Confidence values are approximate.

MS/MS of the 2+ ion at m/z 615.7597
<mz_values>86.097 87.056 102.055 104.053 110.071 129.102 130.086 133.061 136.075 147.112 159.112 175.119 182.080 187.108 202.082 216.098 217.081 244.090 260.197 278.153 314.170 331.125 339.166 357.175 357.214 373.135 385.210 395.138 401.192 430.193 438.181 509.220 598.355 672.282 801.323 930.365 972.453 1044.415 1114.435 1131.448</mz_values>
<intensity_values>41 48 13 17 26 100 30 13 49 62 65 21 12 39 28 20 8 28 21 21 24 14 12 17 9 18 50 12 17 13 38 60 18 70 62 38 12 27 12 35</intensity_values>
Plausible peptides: {"VSNEEYAC[Carbamidomethyl]MK": 0.99}
Mods: carbamidomethylation on C8
Theoretical neutral mass: 1229.5057 Da
Intensity explained: 74%
Cleavages seen: 9 of 9
Organism: Homo sapiens
Precursor neutral mass: 1229.505 Da
Order not fixed by the main ion series: none
Assigned peaks: y_1-H2O 129.102, y_5 672.282, a_2 159.112, y_6 801.323, y_1 147.112, y_4 509.220, immonium Y 136.075, immonium N 87.056, b_2 187.108, y_3 438.181, y_7 930.365, y_9 1131.448, y_1-NH3 130.086, internal SN 202.082, internal NE 244.090, y_8 1044.415, y_2 278.153, internal NE-CO 216.098, internal NEE 373.135, immonium M 104.053, internal SNE 331.125, immonium E 102.055, b_4 430.193, internal YAC[Carbamidomethyl] 395.138

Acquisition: Material from Homo sapiens was analysed. Recorded for this sample: strain: K562; treatment: none (nuclear proteome); extract: nuclear extract, FASP digest; method: label-free, SAX fractionation; fraction: SAX pH 8. Cleavage enzyme: trypsin. Acquired with HCD fragmentation.